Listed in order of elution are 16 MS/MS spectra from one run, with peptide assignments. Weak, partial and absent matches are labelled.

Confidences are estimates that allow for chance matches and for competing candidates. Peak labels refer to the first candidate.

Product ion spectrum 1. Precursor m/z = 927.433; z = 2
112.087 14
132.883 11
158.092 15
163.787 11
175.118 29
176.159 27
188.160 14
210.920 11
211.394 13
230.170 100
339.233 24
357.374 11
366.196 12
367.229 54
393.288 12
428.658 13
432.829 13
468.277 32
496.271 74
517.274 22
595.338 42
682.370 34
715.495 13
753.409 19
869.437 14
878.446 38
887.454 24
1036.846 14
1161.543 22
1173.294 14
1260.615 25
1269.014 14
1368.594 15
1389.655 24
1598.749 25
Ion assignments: [(175.118, "y1"), (517.274, "y5"), (367.229, "b1"), (496.271, "b2"), (595.338, "b3"), (682.370, "b4"), (753.409, "b5"), (158.092, "y1-NH3"), (1161.543, "y12-H3PO4"), (1260.615, "y13-H3PO4"), (1389.655, "y14-H3PO4"), (339.233, "a1"), (468.277, "a2"), (878.446, "p-H3PO4²⁺"), (112.087, "imm(R-NH3)"), (230.170, "tag ion")]
Candidates:
1) (+229.16)-HEVSASTQST(+79.97)PASSR (50%)
2) (+229.16)-HEVSAS(+79.97)TQSTPASSR (20%)
3) (+229.16)-HEVSAST(+79.97)QSTPASSR (15%)
4) (+229.16)-HEVSASTQS(+79.97)TPASSR (15%)

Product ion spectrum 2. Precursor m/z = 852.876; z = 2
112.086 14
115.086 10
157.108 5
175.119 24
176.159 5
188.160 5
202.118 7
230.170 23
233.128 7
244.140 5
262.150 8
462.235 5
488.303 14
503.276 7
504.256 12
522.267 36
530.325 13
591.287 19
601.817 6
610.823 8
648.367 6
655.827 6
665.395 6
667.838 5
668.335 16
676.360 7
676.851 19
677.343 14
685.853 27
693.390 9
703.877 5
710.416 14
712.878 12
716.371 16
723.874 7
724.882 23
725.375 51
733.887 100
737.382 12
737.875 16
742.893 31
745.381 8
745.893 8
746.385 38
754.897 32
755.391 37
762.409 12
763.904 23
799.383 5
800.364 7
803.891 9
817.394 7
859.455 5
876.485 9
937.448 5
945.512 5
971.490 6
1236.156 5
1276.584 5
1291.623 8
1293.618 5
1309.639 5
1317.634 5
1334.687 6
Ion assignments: [(175.119, "y1"), (262.150, "y2"), (522.267, "y4"), (530.325, "b3"), (693.390, "b4"), (157.108, "y1-H2O"), (244.140, "y2-H2O"), (504.256, "y4-H2O"), (591.287, "y5-H3PO4"), (676.360, "b4-NH3"), (762.409, "b5-H3PO4"), (665.395, "a4"), (803.891, "p-H3PO4²⁺"), (112.086, "imm(R-NH3)"), (230.170, "tag ion")]
Candidates:
1) (+229.16)-GSRYS(+79.97)RS(+79.97)PYSR (95%)

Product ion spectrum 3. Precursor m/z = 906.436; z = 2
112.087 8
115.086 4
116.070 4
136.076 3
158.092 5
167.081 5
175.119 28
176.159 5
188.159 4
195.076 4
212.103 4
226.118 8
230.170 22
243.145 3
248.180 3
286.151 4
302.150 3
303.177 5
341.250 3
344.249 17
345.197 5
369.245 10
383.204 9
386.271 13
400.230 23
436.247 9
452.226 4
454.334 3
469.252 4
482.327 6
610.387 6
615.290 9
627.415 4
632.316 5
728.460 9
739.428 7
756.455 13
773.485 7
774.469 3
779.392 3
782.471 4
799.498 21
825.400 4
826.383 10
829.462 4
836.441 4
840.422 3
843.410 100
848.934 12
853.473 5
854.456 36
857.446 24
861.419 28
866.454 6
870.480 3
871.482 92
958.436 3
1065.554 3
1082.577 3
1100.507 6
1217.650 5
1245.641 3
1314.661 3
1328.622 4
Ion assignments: [(175.119, "y1"), (303.177, "y2"), (400.230, "y3"), (386.271, "b1"), (627.415, "b3"), (756.455, "b4"), (871.482, "b5"), (1082.577, "b7"), (1245.641, "b8"), (158.092, "y1-NH3"), (286.151, "y2-NH3"), (383.204, "y3-NH3"), (469.252, "y4-H3PO4"), (632.316, "y5-H3PO4"), (843.410, "y7-H3PO4"), (958.436, "y8-H3PO4"), (1328.622, "y11-H3PO4"), (482.327, "b2-NH3"), (610.387, "b3-NH3"), (739.428, "b4-NH3"), (853.473, "b5-H2O"), (854.456, "b5-NH3"), (1065.554, "b7-NH3"), (1314.661, "b9-H3PO4"), (728.460, "a4"), (1217.650, "a8"), (857.446, "p-H3PO4²⁺"), (212.103, "int PN"), (226.118, "int PQ"), (112.087, "imm(R-NH3)"), (136.076, "imm(Y)"), (230.170, "tag ion")]
Candidates:
1) (+229.16)-RLQEDPNYS(+79.97)PQR (99%)

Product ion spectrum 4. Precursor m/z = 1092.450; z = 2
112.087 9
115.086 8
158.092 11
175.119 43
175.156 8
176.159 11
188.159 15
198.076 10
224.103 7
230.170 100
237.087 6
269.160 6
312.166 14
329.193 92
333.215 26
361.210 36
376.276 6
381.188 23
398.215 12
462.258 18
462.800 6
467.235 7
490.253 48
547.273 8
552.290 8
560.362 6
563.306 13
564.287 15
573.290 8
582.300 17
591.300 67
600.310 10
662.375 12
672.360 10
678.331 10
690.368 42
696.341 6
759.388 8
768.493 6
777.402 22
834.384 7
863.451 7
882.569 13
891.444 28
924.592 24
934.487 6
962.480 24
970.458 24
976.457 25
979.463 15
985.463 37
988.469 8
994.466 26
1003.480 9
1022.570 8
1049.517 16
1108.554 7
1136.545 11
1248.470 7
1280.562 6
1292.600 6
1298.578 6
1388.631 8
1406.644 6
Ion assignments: [(175.119, "y1"), (329.193, "y3"), (361.210, "b1"), (490.253, "b2"), (591.300, "b3"), (690.368, "b4"), (777.402, "b5"), (891.444, "b6"), (962.480, "b7"), (1049.517, "b8"), (1136.545, "b9"), (158.092, "y1-NH3"), (312.166, "y3-NH3"), (398.215, "y4-H3PO4"), (582.300, "y6-H3PO4"), (696.341, "y7-H3PO4"), (573.290, "b3-H2O"), (672.360, "b4-H2O"), (759.388, "b5-H2O"), (1292.600, "b11-H3PO4"), (1406.644, "b12-H3PO4"), (333.215, "a1"), (462.258, "a2"), (563.306, "a3"), (662.375, "a4"), (863.451, "a6"), (934.487, "a7"), (1108.554, "a9"), (112.087, "imm(R-NH3)"), (230.170, "tag ion")]
Candidates:
1) (+229.16)-METVSNASSSS(+79.97)NPSS(+79.97)PGR (65%)
2) (+229.16)-METVSNASSS(+79.97)SNPSS(+79.97)PGR (25%)

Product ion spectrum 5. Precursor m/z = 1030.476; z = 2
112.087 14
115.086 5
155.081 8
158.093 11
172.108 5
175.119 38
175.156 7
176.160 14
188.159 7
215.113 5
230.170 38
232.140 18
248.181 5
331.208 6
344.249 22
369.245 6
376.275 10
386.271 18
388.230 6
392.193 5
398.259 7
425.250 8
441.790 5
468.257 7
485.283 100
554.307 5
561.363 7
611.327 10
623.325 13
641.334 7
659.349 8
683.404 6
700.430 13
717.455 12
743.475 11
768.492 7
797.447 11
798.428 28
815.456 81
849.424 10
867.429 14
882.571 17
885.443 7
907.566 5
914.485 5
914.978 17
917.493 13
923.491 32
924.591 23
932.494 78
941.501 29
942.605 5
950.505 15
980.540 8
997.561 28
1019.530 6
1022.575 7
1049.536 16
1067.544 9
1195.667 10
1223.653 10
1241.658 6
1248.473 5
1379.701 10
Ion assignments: [(175.119, "y1"), (232.140, "y2"), (331.208, "y3"), (388.230, "y4"), (485.283, "y5"), (386.271, "b1"), (700.430, "b4"), (815.456, "b5"), (158.093, "y1-NH3"), (215.113, "y2-NH3"), (468.257, "y5-NH3"), (554.307, "y6-H3PO4"), (641.334, "y7-H3PO4"), (867.429, "y9-H3PO4"), (683.404, "b4-NH3"), (797.447, "b5-H2O"), (798.428, "b5-NH3"), (997.561, "b7-H3PO4"), (1223.653, "b9-H3PO4"), (155.081, "int PG"), (112.087, "imm(R-NH3)"), (230.170, "tag ion")]
Candidates:
1) (+229.16)-RVTNDIS(+79.97)PESS(+79.97)PGVGR (95%)

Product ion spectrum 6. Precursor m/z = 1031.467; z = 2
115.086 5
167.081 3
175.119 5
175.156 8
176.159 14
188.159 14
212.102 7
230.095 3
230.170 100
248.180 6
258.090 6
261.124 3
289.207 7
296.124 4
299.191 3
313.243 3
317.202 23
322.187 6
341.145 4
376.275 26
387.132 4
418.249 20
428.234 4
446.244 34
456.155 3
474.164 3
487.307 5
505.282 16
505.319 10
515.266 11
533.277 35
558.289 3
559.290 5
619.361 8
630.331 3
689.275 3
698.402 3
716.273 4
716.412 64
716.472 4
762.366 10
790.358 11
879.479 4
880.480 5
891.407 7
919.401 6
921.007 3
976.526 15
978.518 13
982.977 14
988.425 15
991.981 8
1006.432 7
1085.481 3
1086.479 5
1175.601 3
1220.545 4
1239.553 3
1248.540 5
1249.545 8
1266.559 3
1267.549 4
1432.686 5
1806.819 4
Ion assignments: [(376.275, "y1"), (505.319, "y2"), (619.361, "y3"), (716.412, "y4"), (879.479, "y5"), (976.526, "y6"), (317.202, "b1"), (446.244, "b2"), (533.277, "b3"), (630.331, "b4"), (790.358, "b5"), (919.401, "b6"), (487.307, "y2-H2O"), (698.402, "y4-H2O"), (428.234, "b2-H2O"), (515.266, "b3-H2O"), (988.425, "b7-H3PO4"), (1085.481, "b8-H3PO4"), (1248.540, "b9-H3PO4"), (289.207, "a1"), (418.249, "a2"), (505.282, "a3"), (762.366, "a5"), (891.407, "a6"), (212.102, "int PN"), (230.095, "int PC(+57.02)-CO"), (258.090, "int PC(+57.02)"), (261.124, "int PY"), (341.145, "int PNE"), (387.132, "int PC(+57.02)E"), (474.164, "int ESPC(+57.02)"), (230.170, "tag ion"), (1249.545, "b9-H3PO4 13C")]
Candidates:
1) (+229.16)-SESPC(+57.02)ES(+79.97)PYPNEK(+229.16) (99%)

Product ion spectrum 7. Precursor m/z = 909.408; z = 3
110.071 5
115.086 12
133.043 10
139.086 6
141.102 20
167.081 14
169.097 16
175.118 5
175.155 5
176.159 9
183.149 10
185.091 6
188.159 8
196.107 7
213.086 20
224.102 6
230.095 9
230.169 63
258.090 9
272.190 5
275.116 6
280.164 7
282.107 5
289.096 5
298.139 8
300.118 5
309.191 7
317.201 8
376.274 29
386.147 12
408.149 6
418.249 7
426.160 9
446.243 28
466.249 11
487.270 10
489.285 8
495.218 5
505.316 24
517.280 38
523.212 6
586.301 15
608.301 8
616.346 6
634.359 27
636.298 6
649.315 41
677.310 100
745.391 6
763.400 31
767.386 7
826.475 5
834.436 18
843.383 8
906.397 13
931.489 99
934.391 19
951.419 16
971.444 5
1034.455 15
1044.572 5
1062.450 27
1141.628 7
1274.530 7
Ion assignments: [(376.274, "y1"), (505.316, "y2"), (634.359, "y3"), (763.400, "y4"), (834.436, "y5"), (931.489, "y6"), (466.249, "y6²⁺"), (1044.572, "y7"), (1141.628, "y8"), (317.201, "b1"), (446.243, "b2"), (517.280, "b3"), (677.310, "b4"), (934.391, "b6"), (1062.450, "b7"), (1274.530, "b9"), (616.346, "y3-H2O"), (745.391, "y4-H2O"), (418.249, "a2"), (489.285, "a3"), (649.315, "a4"), (906.397, "a6"), (1034.455, "a7"), (141.102, "int PA-CO"), (169.097, "int PA"), (185.091, "int PD-CO"), (213.086, "int PD"), (230.095, "int C(+57.02)P-CO"), (258.090, "int C(+57.02)P"), (282.107, "int PDS-H2O"), (289.096, "int C(+57.02)Q"), (298.139, "int PAE"), (300.118, "int PDS"), (386.147, "int PC(+57.02)Q"), (133.043, "imm(C(cam))"), (230.169, "tag ion")]
Candidates:
1) (+229.16)-SEAC(+57.02)PC(+57.02)QPDSGS(+79.97)PLPAEEEK(+229.16) (80%)
2) (+229.16)-SEAC(+57.02)PC(+57.02)QPDS(+79.97)GSPLPAEEEK(+229.16) (20%)

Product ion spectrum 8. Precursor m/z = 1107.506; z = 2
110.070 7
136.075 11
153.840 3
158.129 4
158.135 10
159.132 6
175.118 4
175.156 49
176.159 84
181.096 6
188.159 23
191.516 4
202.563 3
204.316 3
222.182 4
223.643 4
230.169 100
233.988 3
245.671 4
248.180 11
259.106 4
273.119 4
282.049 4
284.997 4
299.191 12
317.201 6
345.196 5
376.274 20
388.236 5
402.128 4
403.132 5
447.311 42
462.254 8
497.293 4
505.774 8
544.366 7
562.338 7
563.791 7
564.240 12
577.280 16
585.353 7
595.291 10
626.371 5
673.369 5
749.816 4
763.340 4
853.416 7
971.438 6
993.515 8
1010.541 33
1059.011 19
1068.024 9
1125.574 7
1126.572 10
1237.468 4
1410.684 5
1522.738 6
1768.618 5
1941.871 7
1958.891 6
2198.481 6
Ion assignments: [(376.274, "y1"), (447.311, "y2"), (562.338, "y3"), (1010.541, "y6"), (1125.574, "y7"), (673.369, "y4-H2O"), (993.515, "y6-NH3"), (462.254, "b2-H3PO4"), (577.280, "b3-H3PO4"), (763.340, "b5-H3PO4"), (564.240, "int DYRE"), (136.075, "imm(Y)"), (230.169, "tag ion")]
Candidates:
1) (+229.16)-S(+79.97)YDEGLDDYREDAK(+229.16) (99%)

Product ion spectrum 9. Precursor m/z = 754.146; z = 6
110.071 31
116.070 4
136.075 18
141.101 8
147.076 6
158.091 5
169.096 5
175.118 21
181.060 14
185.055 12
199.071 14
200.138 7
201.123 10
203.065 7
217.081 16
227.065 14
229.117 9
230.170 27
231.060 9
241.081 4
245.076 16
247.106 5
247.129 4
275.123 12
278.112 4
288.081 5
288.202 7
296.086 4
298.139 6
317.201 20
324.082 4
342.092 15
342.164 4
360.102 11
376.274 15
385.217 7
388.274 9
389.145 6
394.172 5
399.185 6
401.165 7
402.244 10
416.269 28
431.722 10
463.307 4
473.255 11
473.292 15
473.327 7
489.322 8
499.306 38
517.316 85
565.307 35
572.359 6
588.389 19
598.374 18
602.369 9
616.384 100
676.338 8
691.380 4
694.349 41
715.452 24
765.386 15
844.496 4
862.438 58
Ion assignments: [(175.118, "y1"), (288.202, "y2"), (402.244, "y3"), (565.307, "y4"), (694.349, "y5"), (765.386, "y6"), (862.438, "y7"), (431.722, "y7²⁺"), (317.201, "b1"), (416.269, "b2"), (517.316, "b3"), (616.384, "b4"), (715.452, "b5"), (844.496, "b6"), (158.091, "y1-NH3"), (385.217, "y3-NH3"), (676.338, "y5-H2O"), (499.306, "b3-H2O"), (598.374, "b4-H2O"), (388.274, "a2"), (489.322, "a3"), (588.389, "a4"), (141.101, "int PA-CO"), (169.096, "int PA"), (201.123, "int VT"), (203.065, "int DD-CO"), (217.081, "int ED-CO"), (227.065, "int ED-H2O"), (229.117, "int VE"), (231.060, "int DD"), (245.076, "int ED"), (247.129, "int HH-CO"), (275.123, "int HH"), (278.112, "int YN"), (288.081, "int DGD"), (298.139, "int PAE"), (342.092, "int EDD-H2O"), (360.102, "int EDD"), (401.165, "int GDDL"), (110.071, "imm(H)"), (136.075, "imm(Y)"), (230.170, "tag ion")]
Candidates:
1) (+229.16)-SVTVVEDDEDEDGDDLLHHHHGSHC(+57.02)S(+79.97)SS(+79.97)GDPAEYNLR (15%)
2) (+229.16)-SVTVVEDDEDEDGDDLLHHHHGSHC(+57.02)S(+79.97)S(+79.97)SGDPAEYNLR (15%)
3) (+229.16)-SVTVVEDDEDEDGDDLLHHHHGSHC(+57.02)SS(+79.97)S(+79.97)GDPAEYNLR (15%)
4) (+229.16)-SVTVVEDDEDEDGDDLLHHHHGS(+79.97)HC(+57.02)SSS(+79.97)GDPAEYNLR (15%)

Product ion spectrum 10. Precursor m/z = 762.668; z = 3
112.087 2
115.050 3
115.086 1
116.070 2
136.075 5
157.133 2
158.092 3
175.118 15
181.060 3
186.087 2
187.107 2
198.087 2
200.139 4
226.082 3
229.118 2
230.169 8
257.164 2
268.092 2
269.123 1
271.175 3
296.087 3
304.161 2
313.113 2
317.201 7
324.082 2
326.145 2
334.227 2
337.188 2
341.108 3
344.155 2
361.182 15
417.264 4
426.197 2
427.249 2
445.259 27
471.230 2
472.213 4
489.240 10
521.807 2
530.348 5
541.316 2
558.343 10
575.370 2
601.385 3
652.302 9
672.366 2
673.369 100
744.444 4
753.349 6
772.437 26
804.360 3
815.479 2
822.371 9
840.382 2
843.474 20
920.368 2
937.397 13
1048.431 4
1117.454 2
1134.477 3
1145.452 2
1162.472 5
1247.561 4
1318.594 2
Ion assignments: [(175.118, "y1"), (304.161, "y2"), (361.182, "y3"), (489.240, "y4"), (652.302, "y5"), (753.349, "y6"), (317.201, "b1"), (445.259, "b2"), (558.343, "b3"), (673.369, "b4"), (772.437, "b5"), (843.474, "b6"), (158.092, "y1-NH3"), (344.155, "y3-NH3"), (471.230, "y4-H2O"), (472.213, "y4-NH3"), (822.371, "y7-H3PO4"), (937.397, "y8-H3PO4"), (427.249, "b2-H2O"), (541.316, "b3-NH3"), (417.264, "a2"), (530.348, "a3"), (744.444, "a5"), (815.479, "a6"), (186.087, "int QG"), (229.118, "int ID"), (112.087, "imm(R-NH3)"), (136.075, "imm(Y)"), (230.169, "tag ion")]
Candidates:
1) (+229.16)-SQIDVALS(+79.97)QDS(+79.97)TYQGER (98%)

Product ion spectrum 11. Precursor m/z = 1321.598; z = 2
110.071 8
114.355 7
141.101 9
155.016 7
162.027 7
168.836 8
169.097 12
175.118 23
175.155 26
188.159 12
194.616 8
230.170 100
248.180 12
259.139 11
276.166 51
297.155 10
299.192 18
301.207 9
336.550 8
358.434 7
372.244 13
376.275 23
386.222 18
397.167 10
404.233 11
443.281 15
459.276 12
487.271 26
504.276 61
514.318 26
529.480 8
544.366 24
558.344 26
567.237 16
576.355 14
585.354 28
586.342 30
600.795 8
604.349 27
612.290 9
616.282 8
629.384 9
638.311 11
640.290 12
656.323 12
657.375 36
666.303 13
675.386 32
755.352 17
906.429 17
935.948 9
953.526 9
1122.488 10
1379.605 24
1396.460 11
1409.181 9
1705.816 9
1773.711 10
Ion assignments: [(175.118, "y1"), (276.166, "y2"), (504.276, "y4"), (906.429, "y7"), (1379.605, "y12"), (397.167, "b1"), (755.352, "b5"), (259.139, "y2-NH3"), (386.222, "b2-H3PO4"), (487.271, "b3-H3PO4"), (567.237, "b3-H2O"), (586.342, "b4-H3PO4"), (666.303, "b4-H2O"), (657.375, "b5-H3PO4"), (953.526, "b8-H3PO4"), (297.155, "int PAQ"), (230.170, "tag ion")]
Candidates:
1) (+229.16)-S(+79.97)STVAPAQPDGAESEWTDVETR (98%)

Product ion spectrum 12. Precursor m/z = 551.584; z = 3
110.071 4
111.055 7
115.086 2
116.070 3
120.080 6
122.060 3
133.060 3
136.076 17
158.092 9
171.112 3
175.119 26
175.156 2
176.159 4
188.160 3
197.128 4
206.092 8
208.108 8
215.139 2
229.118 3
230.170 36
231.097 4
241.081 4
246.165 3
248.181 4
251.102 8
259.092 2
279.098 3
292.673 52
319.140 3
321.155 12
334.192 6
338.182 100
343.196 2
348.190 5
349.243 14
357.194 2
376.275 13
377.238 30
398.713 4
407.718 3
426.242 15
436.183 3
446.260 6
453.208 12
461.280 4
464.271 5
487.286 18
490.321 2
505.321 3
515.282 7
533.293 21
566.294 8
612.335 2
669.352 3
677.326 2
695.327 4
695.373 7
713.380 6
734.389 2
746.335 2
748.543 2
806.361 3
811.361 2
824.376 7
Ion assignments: [(175.119, "y1"), (338.182, "y2"), (453.208, "y3"), (566.294, "y4"), (695.327, "y5"), (824.376, "y6"), (377.238, "b1"), (464.271, "b2"), (158.092, "y1-NH3"), (321.155, "y2-NH3"), (436.183, "y3-NH3"), (677.326, "y5-H2O"), (806.361, "y6-H2O"), (446.260, "b2-H2O"), (533.293, "b3-H3PO4"), (811.361, "b5-H2O"), (349.243, "a1"), (229.118, "int LD"), (231.097, "int TE"), (241.081, "int EE-H2O"), (251.102, "int DY-CO"), (259.092, "int EE"), (279.098, "int DY"), (120.080, "imm(F)"), (136.076, "imm(Y)"), (230.170, "tag ion")]
Candidates:
1) (+229.16)-FSS(+79.97)PTEELDYR (95%)

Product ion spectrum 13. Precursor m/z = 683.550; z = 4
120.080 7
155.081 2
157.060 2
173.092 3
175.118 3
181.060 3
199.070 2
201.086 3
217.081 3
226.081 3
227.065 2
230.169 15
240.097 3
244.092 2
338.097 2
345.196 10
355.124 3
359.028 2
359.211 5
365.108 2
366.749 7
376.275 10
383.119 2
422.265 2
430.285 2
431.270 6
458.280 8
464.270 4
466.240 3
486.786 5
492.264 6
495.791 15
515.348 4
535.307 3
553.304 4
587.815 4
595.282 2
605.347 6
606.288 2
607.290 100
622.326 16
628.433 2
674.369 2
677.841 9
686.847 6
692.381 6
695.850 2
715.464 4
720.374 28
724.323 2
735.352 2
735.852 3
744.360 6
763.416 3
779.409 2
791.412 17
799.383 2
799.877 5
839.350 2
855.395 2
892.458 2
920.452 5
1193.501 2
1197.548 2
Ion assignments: [(175.118, "y1"), (466.240, "y3"), (595.282, "y4"), (724.323, "y5"), (839.350, "y6"), (359.211, "b1"), (458.280, "b2"), (605.347, "b3"), (692.381, "b4"), (779.409, "b5"), (1193.501, "y10-H3PO4"), (674.369, "b4-H2O"), (430.285, "a2"), (120.080, "imm(F)"), (230.169, "tag ion")]
Candidates:
1) (+229.16)-EVFSSC(+57.02)SSEVVLS(+79.97)GDDEEYQR (70%)
2) (+229.16)-EVFSSC(+57.02)S(+79.97)SEVVLSGDDEEYQR (10%)
3) (+229.16)-EVFSSC(+57.02)SS(+79.97)EVVLSGDDEEYQR (10%)

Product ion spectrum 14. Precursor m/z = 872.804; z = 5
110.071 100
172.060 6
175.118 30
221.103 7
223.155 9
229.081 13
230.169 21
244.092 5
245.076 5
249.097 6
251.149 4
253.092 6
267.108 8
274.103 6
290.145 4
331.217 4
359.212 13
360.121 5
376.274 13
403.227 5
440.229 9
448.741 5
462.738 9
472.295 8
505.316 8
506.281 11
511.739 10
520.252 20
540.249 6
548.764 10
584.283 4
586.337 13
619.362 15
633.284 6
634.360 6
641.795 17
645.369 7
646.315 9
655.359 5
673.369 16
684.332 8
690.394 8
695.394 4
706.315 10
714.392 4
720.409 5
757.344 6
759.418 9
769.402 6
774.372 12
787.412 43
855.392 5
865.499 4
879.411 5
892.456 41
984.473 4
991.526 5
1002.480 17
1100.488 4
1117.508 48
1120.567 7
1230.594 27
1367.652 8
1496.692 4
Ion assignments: [(175.118, "y1"), (290.145, "y2"), (403.227, "y3"), (646.315, "y5"), (774.372, "y6"), (1002.480, "y8"), (1117.508, "y9"), (1230.594, "y10"), (1367.652, "y11"), (684.332, "y11²⁺"), (1496.692, "y12"), (359.212, "b1"), (472.295, "b2"), (586.337, "b3"), (673.369, "b4"), (787.412, "b5"), (462.738, "b6²⁺"), (520.252, "b7²⁺"), (548.764, "b8²⁺"), (584.283, "b9²⁺"), (641.795, "b10²⁺"), (706.315, "b11²⁺"), (757.344, "y6-NH3"), (984.473, "y8-H2O"), (1100.488, "y9-NH3"), (655.359, "b4-H2O"), (769.402, "b5-H2O"), (511.739, "b7-NH3²⁺"), (540.249, "b8-NH3²⁺"), (633.284, "b10-NH3²⁺"), (331.217, "a1"), (759.418, "a5"), (223.155, "int HI-CO"), (244.092, "int NE"), (245.076, "int DE"), (249.097, "int EH-H2O"), (251.149, "int HI"), (253.092, "int HD"), (267.108, "int EH"), (110.071, "imm(H)"), (230.169, "tag ion")]
Candidates:
1) (+229.16)-ELNSNHDGADETS(+79.97)EK(+229.16)EQQEAIEHIDEVQNEIDR (60%)
2) (+229.16)-ELNSNHDGADET(+79.97)SEK(+229.16)EQQEAIEHIDEVQNEIDR (35%)

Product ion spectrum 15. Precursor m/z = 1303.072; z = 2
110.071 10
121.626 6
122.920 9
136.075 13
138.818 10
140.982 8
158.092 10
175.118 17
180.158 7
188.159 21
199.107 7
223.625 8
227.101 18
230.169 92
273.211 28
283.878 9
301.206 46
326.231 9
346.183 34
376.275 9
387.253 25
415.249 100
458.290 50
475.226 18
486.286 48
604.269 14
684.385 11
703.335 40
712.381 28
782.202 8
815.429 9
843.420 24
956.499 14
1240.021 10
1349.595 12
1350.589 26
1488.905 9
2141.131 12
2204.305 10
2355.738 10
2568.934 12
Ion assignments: [(175.118, "y1"), (346.183, "y3"), (475.226, "y4"), (604.269, "y5"), (703.335, "y6"), (301.206, "b1"), (415.249, "b2"), (486.286, "b3"), (712.381, "b5"), (843.420, "b6"), (956.499, "b7"), (158.092, "y1-NH3"), (1349.595, "y12-H2O"), (273.211, "a1"), (387.253, "a2"), (458.290, "a3"), (684.385, "a5"), (815.429, "a6"), (199.107, "int PE-CO"), (227.101, "int PE"), (136.075, "imm(Y)"), (230.169, "tag ion")]
Candidates:
1) (+229.16)-ANAPEMLS(+79.97)DGEYISDVEEGNR (55%)
2) (+229.16)-ANAPEMLSDGEYIS(+79.97)DVEEGNR (45%)

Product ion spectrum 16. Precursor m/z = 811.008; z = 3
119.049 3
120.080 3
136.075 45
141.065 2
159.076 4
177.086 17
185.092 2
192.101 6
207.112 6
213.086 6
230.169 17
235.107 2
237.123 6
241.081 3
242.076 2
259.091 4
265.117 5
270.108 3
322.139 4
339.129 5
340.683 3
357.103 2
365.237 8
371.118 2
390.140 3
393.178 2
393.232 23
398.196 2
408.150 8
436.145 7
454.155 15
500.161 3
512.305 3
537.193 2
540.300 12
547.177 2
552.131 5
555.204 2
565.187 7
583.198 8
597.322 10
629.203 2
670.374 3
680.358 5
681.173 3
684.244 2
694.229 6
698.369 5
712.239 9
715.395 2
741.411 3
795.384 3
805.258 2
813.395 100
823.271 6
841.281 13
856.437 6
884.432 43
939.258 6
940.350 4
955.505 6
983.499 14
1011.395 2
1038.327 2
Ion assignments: [(177.086, "y2"), (393.232, "b1"), (540.300, "b2"), (597.322, "b3"), (698.369, "b4"), (813.395, "b5"), (884.432, "b6"), (983.499, "b7"), (159.076, "y2-H2O"), (322.139, "y3-H2O"), (393.178, "y4-H2O"), (680.358, "b4-H2O"), (795.384, "b5-H2O"), (365.237, "a1"), (512.305, "a2"), (670.374, "a4"), (856.437, "a6"), (955.505, "a7"), (185.092, "int PD-CO"), (207.112, "int AY-CO"), (213.086, "int PD"), (235.107, "int AY"), (237.123, "int YT-CO"), (241.081, "int EE-H2O"), (259.091, "int EE"), (265.117, "int YT"), (270.108, "int PDG"), (552.131, "int PDGS(+79.97)D"), (681.173, "int PDGS(+79.97)DE"), (120.080, "imm(F)"), (136.075, "imm(Y)"), (230.169, "tag ion")]
Candidates:
1) (+229.16)-YFGTDAVPDGS(+79.97)DEEEVAYTG (80%)
2) (+229.16)-YFGTDAVPDGSDEEEVAYT(+79.97)G (5%)

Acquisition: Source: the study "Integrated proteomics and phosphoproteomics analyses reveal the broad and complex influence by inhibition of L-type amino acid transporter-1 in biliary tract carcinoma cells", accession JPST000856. Organism: Homo sapiens. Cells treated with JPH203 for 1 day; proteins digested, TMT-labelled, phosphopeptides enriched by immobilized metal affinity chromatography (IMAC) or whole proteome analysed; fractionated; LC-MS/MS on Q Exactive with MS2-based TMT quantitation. The sample: strain: KKU-213; material: biliary tract cancer cells; extract: IMAC phosphopeptide enrichment. Cleaved with trypsin. These spectra were measured on Q Exactive.